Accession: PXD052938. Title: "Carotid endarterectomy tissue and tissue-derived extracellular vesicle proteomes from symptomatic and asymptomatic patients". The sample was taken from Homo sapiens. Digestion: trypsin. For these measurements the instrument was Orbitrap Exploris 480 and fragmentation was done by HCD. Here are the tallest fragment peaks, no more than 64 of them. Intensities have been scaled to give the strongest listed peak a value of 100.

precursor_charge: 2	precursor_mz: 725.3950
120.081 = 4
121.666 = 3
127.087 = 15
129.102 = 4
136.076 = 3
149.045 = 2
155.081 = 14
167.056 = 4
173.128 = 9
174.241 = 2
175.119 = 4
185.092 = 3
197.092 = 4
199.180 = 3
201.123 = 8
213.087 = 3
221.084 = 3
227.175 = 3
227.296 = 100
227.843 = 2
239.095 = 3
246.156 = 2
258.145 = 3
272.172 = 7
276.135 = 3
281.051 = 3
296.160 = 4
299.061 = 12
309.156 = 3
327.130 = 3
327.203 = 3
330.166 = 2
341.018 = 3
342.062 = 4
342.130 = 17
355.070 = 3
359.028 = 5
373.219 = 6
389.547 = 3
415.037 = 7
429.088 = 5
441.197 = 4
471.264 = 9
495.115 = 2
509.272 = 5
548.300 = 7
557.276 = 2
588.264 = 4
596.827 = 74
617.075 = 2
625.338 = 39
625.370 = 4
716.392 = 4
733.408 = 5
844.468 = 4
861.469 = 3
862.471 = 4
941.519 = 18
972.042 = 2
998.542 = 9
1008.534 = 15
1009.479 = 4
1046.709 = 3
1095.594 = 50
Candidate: SLGPPGPPFNITPR
Estimated confidence: 99%
Runners-up: none found
Calculated mass: 1448.7776 Da | Mass error: -1.5 ppm | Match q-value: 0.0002 | Taxon: Homo sapiens | Measured neutral mass: 1448.775 Da | Residues the ladder does not order: S1-L2, P8-I11
Fragment annotation:
120.081 = 4 "imm(F)"
121.666 = 3 "?"
127.087 = 15 "internal-GP-28"
129.102 = 4 "?"
136.076 = 3 "?"
149.045 = 2 "?"
155.081 = 14 "internal-GP"
167.056 = 4 "?"
173.128 = 9 "a2"
174.241 = 2 "?"
175.119 = 4 "y1"
185.092 = 3 "?"
197.092 = 4 "?"
199.180 = 3 "?"
201.123 = 8 "b2"
213.087 = 3 "?"
221.084 = 3 "?"
227.175 = 3 "?"
227.296 = 100 "?"
227.843 = 2 "?"
239.095 = 3 "?"
246.156 = 2 "?"
258.145 = 3 "b3"
272.172 = 7 "y2"
276.135 = 3 "?"
281.051 = 3 "?"
296.160 = 4 "?"
299.061 = 12 "?"
309.156 = 3 "internal-GPPG"
327.130 = 3 "?"
327.203 = 3 "?"
330.166 = 2 "?"
341.018 = 3 "?"
342.062 = 4 "?"
342.130 = 17 "?"
355.070 = 3 "?"
359.028 = 5 "?"
373.219 = 6 "y3"
389.547 = 3 "?"
415.037 = 7 "?"
429.088 = 5 "?"
441.197 = 4 "?"
471.264 = 9 "y8^2"
495.115 = 2 "?"
509.272 = 5 "b6"
548.300 = 7 "y10^2"
557.276 = 2 "?"
588.264 = 4 "?"
596.827 = 74 "y11^2"
617.075 = 2 "?"
625.338 = 39 "y12^2"
625.370 = 4 "?"
716.392 = 4 "parent-18^2"
733.408 = 5 "?"
844.468 = 4 "y7"
861.469 = 3 "?"
862.471 = 4 "?"
941.519 = 18 "y8"
972.042 = 2 "?"
998.542 = 9 "y9"
1008.534 = 15 "?"
1009.479 = 4 "?"
1046.709 = 3 "?"
1095.594 = 50 "y10"
Probable co-eluting peptide: DPEVFQTVSEGLK, charge 2, m/z 724.87; its peaks: 213.087: b2; 342.130: b3; 441.197: b4; 588.264: b5; 733.408: y7; 861.469: y8; 1008.534: y9